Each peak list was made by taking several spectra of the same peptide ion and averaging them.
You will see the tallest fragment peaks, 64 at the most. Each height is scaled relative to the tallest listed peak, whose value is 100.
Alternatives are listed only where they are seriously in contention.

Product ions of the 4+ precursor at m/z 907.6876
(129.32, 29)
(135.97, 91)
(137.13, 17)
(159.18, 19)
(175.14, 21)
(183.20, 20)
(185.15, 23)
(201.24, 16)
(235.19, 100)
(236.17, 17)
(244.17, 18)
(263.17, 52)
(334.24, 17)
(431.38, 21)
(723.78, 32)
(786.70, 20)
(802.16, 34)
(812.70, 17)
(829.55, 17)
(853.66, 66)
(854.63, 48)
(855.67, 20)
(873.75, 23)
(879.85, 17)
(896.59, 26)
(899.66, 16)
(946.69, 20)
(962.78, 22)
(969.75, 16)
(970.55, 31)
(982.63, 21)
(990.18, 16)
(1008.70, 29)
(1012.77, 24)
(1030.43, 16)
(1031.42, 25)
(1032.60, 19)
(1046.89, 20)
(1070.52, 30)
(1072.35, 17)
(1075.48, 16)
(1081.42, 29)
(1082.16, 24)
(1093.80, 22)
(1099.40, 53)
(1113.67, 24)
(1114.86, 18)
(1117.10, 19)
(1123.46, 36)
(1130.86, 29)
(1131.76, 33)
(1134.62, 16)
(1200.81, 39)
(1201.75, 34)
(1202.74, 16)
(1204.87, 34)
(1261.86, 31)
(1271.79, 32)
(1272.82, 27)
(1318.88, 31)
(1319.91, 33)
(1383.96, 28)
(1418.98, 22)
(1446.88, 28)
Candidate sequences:
- VYASANDAAENNFVTHWLN(+0.98)THASMEPIVIAANR [65%]
- VYASANDAAENN(+0.98)FVTHWLNTHASMEPIVIAANR [15%]
- VYASANDAAEN(+0.98)NFVTHWLNTHASMEPIVIAANR [10%]
- VYASAN(+0.98)DAAENNFVTHWLNTHASMEPIVIAANR [5%]
Fragment matches for the first candidate: 135.97 is Y immonium | 159.18 is W immonium | 175.14 is y1 | 235.19 is a2 | 263.17 is b2 | 334.24 is b3 | 431.38 is y4 | 786.70 is b21³⁺ | 853.66 is y8 | 879.85 is y23³⁺ | 962.78 is y17²⁺ | 982.63 is y9 | 1031.42 is y18²⁺ | 1113.67 is y10 | 1114.86 is y10 M+1 | 1200.81 is y11 | 1201.75 is y11 M+1 | 1204.87 is y21²⁺ | 1261.86 is y22²⁺ | 1271.79 is y12 | 1272.82 is y12 M+1 | 1318.88 is y23²⁺ | 1418.98 is y25²⁺

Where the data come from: This sample is of Zea mays origin. Ion dissociation was performed by HCD. Fragment tolerance: 0.5 m/z.